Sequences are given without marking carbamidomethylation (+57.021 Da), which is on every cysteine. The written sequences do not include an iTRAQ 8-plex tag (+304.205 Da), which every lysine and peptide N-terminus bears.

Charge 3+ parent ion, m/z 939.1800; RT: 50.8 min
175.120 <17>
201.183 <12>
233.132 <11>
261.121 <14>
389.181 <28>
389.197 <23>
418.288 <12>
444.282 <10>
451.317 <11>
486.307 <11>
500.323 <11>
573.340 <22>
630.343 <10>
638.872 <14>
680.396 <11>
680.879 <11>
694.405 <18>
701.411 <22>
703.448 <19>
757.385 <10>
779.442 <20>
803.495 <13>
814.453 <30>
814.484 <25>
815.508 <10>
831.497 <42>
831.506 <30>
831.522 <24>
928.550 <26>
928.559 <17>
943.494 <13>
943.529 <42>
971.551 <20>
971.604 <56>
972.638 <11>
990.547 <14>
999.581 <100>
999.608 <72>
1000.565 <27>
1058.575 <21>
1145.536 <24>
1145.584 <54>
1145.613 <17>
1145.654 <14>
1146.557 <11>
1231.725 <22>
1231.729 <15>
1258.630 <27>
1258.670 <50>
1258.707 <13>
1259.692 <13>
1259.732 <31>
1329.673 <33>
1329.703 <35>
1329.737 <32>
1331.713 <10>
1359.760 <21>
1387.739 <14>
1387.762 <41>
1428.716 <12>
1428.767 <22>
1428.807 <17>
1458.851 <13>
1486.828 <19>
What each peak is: {"175.120": "y1", "573.340": "y5", "814.484": "y7", "943.529": "y8", "1145.584": "y10", "1258.670": "y11", "1329.703": "y12", "1428.767": "y13", "703.448": "b3", "831.497": "b4", "928.550": "b5", "999.581": "b6", "1259.692": "b8", "1387.762": "b9", "1486.828": "b10", "779.442": "b11^2+", "389.181": "internal PYQ"}
Proposed sequence: RLEQPAPYQVALSDELQALVDR
Confidence in the match: 99%
PTMs: only the fixed ones | Calculated monoisotopic mass: 2814.5183 Da | Bond coverage: 13 of 21 | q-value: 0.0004 | Source protein: Nicotinate phosphoribosyltransferase (NAPRT, A0ABI7VUL0) | Location: 510-531 | Observed mass: 2814.518 Da | Order taken from the database: R1-E3, P7-Y8, S13-D14, L16-Q17, A18-D21

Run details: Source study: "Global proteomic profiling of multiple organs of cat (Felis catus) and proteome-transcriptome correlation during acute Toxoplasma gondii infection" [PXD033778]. Sample origin: Felis catus. Protease: trypsin. Analysis was carried out on TripleTOF 5600.